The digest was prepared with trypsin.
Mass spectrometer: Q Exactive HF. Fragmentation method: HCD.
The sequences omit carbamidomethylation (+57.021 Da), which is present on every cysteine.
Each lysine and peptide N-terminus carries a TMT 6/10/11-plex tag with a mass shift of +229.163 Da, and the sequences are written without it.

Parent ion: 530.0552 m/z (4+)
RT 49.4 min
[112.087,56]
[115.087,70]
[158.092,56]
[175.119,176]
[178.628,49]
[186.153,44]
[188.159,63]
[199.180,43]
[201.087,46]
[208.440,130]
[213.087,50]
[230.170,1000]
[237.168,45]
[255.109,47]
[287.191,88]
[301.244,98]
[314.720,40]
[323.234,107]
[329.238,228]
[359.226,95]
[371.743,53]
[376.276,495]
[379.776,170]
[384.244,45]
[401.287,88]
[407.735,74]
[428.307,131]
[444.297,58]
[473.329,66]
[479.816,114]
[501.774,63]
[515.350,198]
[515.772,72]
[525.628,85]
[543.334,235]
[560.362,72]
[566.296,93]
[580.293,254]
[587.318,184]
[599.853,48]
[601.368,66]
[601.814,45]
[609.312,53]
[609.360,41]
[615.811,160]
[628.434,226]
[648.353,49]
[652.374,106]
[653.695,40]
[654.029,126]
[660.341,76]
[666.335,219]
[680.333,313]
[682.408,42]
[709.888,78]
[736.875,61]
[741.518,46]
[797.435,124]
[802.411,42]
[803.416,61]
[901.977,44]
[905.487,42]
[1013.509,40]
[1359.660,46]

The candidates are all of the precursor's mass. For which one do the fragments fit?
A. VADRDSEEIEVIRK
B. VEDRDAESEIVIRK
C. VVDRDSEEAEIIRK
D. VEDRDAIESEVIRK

Answer: C
Counting the matched b and y ions gives 4 for A, 4 for B, 18 for C and 4 for D.

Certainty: high
Identified fragments: {"230.17": "tag ion", "376.28": "y1+", "680.33": "b10++", "580.29": "b8++", "543.33": "b3+", "329.24": "b1+", "628.43": "y3-NH3+", "515.35": "y2-NH3+", "379.78": "y4++", "615.81": "b9++", "428.31": "b2+", "797.44": "b5-NH3+", "479.82": "y6++", "323.23": "y3++", "652.37": "y9++", "301.24": "a1+", "525.63": "y11+++", "709.89": "y10++", "407.74": "b5++", "515.77": "b7++", "736.88": "b11++", "444.30": "y5++", "112.09": "imm R-NH3", "599.85": "y8-H2O++", "741.52": "y4-NH3+", "201.09": "internal EA", "1359.66": "b10+", "682.41": "b4-NH3+", "314.72": "y3-NH3++", "1013.51": "b7-NH3+"}